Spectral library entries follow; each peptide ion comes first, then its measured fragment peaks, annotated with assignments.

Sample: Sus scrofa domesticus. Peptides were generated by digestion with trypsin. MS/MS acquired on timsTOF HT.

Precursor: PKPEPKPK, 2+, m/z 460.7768
226.1470 / 6;
256.1210 / 1;
324.1610 / 2;
339.1980 / 3;
344.8800 / 1;
345.2290 / 1;
348.2000 / 3;
368.2550 / 1;
378.7550 / 1;
394.2380 / 3;
403.2520 / 3 y7-H2O²⁺;
413.2520 / 1;
421.1750 / 2;
440.2530 / 1;
441.5880 / 8;
441.9240 / 3;
452.2510 / 5 b4;
455.9240 / 2;
469.3140 / 22 y4;
504.2780 / 2;
512.8100 / 4;
516.8200 / 3;
520.7920 / 1;
533.8080 / 3;
535.3100 / 2;
549.2970 / 2;
556.3140 / 3;
565.3200 / 1;
570.3280 / 5;
580.3460 / 7 y5-H2O;
598.3580 / 4 y5;
610.2030 / 1;
628.2130 / 3;
637.3640 / 1;
659.3970 / 1;
677.4110 / 5;
687.3710 / 1;
694.4670 / 2;
695.4100 / 100 y6;
717.3930 / 1;
785.4510 / 1;
823.5040 / 13 y7;
825.5130 / 1;
920.5500 / 12;
1039.5730 / 4;
1083.5580 / 4
Assignment confidence: very high

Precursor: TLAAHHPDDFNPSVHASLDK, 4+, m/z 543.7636
262.1300 / 4;
303.1170 / 4;
328.1510 / 7;
346.1620 / 7 int(AHH);
358.1540 / 4;
361.1120 / 5;
372.6590 / 8;
376.2170 / 4;
389.2010 / 5;
395.2110 / 8;
405.2280 / 5;
417.1940 / 11;
420.6810 / 4;
421.2140 / 6;
429.1720 / 5;
430.1740 / 8;
432.1980 / 5;
433.7000 / 4;
448.7520 / 9;
462.2540 / 4 y4;
465.1900 / 8;
466.2740 / 9;
472.9240 / 4;
492.2530 / 5 int(PSVHA);
494.7020 / 14;
500.2410 / 4;
502.2070 / 4;
503.7050 / 6;
514.5760 / 4 y14³⁺;
524.2480 / 8;
533.2890 / 6 y5;
535.0170 / 8;
559.2520 / 6;
566.3600 / 4;
577.3130 / 6;
589.2210 / 9 int(PDDFN);
597.3000 / 19;
601.2720 / 6 b11-H2O²⁺;
603.3360 / 5 a6;
612.2440 / 10;
627.2990 / 5;
631.3280 / 7 b6;
636.2900 / 5;
641.6300 / 5;
647.6340 / 17;
665.3300 / 12 y12²⁺;
670.3510 / 38 y6;
673.3660 / 4;
684.4200 / 5;
692.8210 / 4;
693.3160 / 8 b13-H2O²⁺;
699.8840 / 4;
710.3730 / 8 b7-H2O;
713.3100 / 11;
726.2720 / 11;
742.3660 / 5;
744.3160 / 12;
748.8530 / 5;
763.3580 / 8;
769.4180 / 13 y7;
771.8590 / 7;
782.4490 / 7;
807.4030 / 7;
827.3550 / 5;
831.3980 / 12;
839.4510 / 5;
847.3790 / 5 b16-NH3²⁺;
856.4640 / 5 y8;
857.4450 / 16;
863.3900 / 6;
866.4000 / 5;
872.3750 / 12;
891.3750 / 15;
902.3610 / 4;
906.9010 / 4;
916.4450 / 5;
935.3800 / 5;
953.5190 / 89 y9;
1005.4140 / 48;
1030.1520 / 7;
1067.5560 / 15 y10;
1069.5640 / 10;
1086.5220 / 20 parent²⁺;
1172.4840 / 25;
1191.5470 / 10 a11;
1219.5670 / 36 b11;
1241.5270 / 6;
1506.6470 / 7;
1515.6710 / 10;
1541.7070 / 38 y14;
1623.7490 / 11;
1678.7690 / 29 y15;
1782.8459 / 7;
1811.7910 / 9;
1815.8719 / 14 y16;
1941.8810 / 18;
1957.9000 / 100 y18;
2025.9410 / 8 b19;
2054.0359 / 7;
2056.0410 / 11
Assignment confidence: very high